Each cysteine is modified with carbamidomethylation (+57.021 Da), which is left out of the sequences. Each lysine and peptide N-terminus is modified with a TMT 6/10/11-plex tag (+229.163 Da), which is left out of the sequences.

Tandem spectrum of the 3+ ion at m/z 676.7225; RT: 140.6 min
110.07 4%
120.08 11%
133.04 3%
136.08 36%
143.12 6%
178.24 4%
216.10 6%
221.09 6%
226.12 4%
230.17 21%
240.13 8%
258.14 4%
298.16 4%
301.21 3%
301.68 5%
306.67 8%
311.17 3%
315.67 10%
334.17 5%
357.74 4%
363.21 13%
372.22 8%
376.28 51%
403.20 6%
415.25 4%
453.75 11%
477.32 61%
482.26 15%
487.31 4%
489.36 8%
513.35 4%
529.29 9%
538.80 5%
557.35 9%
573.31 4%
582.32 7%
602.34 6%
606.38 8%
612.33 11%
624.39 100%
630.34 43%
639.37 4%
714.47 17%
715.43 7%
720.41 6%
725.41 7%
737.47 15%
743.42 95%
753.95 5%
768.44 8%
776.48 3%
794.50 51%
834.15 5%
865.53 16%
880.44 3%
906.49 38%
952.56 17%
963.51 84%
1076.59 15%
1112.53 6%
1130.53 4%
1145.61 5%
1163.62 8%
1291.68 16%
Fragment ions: {"y1": 376.28, "y2": 477.32, "y3": 624.39, "y4": 737.47, "y5": 794.50, "y6": 865.53, "y7": 952.56, "b1": 301.21, "b2": 415.25, "b3": 529.29, "b4": 630.34, "b5": 743.42, "b6": 906.49, "b7": 963.51, "b8": 1076.59, "b9": 1163.62, "b11": 1291.68, "y3-H2O": 606.38, "y5-H2O": 776.48, "b4-H2O": 612.33, "b5-H2O": 725.41, "b9-H2O": 1145.61, "a4": 602.34, "a5": 715.43, "internal NT": 216.10, "internal YG": 221.09, "internal GLS-H2O": 240.13, "internal GLS": 258.14, "internal LYG": 334.17, "imm. F": 120.08, "imm. Y": 136.08, "whole tag": 230.17}
Possible identities: {"ANNTLYGLSAGIFTK": "99%"}
Calculated monoisotopic mass: 2027.1457 Da; Explained intensity: 79%; Backbone bonds with an ion: 14 of 14; Taxon: Felis catus; Neutral mass: 2027.146 Da; Residues the ladder does not order: none
Likely co-fragmented peptide: FELTCYSLAPQIK, 3+, precursor 676.71. Ions: y2 489.36, y4 714.47, b4 720.41, b5 880.44, b7 1130.53

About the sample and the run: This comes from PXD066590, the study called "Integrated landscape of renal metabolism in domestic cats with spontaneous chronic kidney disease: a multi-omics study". Taxon: Felis catus. Proteins were proteolysed with trypsin. Source instrument: Orbitrap Fusion Lumos.